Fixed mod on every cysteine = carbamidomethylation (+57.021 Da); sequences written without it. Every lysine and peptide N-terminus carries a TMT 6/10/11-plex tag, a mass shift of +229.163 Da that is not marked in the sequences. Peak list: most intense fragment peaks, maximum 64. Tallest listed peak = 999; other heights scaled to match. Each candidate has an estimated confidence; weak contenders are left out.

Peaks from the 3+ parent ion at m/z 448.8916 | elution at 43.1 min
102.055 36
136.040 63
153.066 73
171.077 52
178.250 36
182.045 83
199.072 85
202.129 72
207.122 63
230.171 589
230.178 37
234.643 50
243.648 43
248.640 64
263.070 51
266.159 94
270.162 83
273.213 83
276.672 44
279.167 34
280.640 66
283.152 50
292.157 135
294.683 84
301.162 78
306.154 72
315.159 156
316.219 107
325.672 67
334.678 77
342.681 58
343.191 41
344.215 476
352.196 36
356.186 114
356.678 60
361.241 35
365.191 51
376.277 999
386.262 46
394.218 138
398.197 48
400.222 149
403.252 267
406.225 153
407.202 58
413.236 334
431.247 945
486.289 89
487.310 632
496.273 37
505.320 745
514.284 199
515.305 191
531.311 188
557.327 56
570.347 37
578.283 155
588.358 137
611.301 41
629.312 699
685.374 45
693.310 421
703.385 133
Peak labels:
y_1	376.28
b_2	431.25
y_2	505.32
b_4-CH4SO	629.31
y_2-H2O	487.31
cleaved tag	230.17
b_1	344.22
b_4	693.31
b_2-H2O	413.24
a_2	403.25
b_3-CH4SO	514.28
b_3	578.28
y_3-CH4SO	588.36
y_4-CH4SO	703.39
a_1	316.22
internal M(ox)D	263.07
imm. E	102.06
Likeliest peptide: NSM(ox)DM(ox)EK
Confidence: firm
Other candidates: none in contention
PTMs: oxidation on M3 and oxidation on M5; Formula: C48[13C]8H95N11[15N]2O20S2; Mass error: +4.7 ppm; Intensity explained: 66%; Bonds covered: 6 of 6; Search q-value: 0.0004; Protein's organism: Desulfitobacterium hafniense; Neutral mass: 1343.653 Da; Order not shown by the fragments: none

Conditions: The sample material stems from Desulfitobacterium hafniense DCB-2. Sample conditions: strain: DCB-2; material: cells; extract: OFF-Gel peptide fraction; fraction: 02. The digesting enzyme was trypsin. MS2 spectra: HCD, acquired on Orbitrap Fusion Lumos.